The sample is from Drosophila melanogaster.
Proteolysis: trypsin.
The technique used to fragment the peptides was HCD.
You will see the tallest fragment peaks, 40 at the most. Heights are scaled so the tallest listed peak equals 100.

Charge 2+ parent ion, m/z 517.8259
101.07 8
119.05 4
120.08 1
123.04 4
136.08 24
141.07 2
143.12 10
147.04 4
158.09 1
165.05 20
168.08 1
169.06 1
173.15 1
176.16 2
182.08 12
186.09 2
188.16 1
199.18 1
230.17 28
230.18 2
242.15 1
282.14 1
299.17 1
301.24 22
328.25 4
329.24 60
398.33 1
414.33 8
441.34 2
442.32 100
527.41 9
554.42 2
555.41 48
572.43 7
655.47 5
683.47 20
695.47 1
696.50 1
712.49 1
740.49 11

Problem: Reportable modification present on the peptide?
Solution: Yes. Modification(s): a TMT 6/10/11-plex tag on the N-terminus.

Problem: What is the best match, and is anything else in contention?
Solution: {"[TMT6plex]-VLIQGIY": "firm"}

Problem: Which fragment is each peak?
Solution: 182.08 y1, 329.24 b1, 442.32 b2, 555.41 b3, 683.47 b4, 740.49 b5, 301.24 a1, 414.33 a2, 527.41 a3, 655.47 a4, 712.49 a5, 158.09 internal QG-CO, 186.09 internal QG, 242.15 internal IQ, 299.17 internal IQG, 101.07 Q immonium, 136.08 Y immonium, 230.17 whole tag

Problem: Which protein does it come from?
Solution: DNA replication licensing factor Mcm5 (Mcm5, Q9VGW6), residues 258 to 264.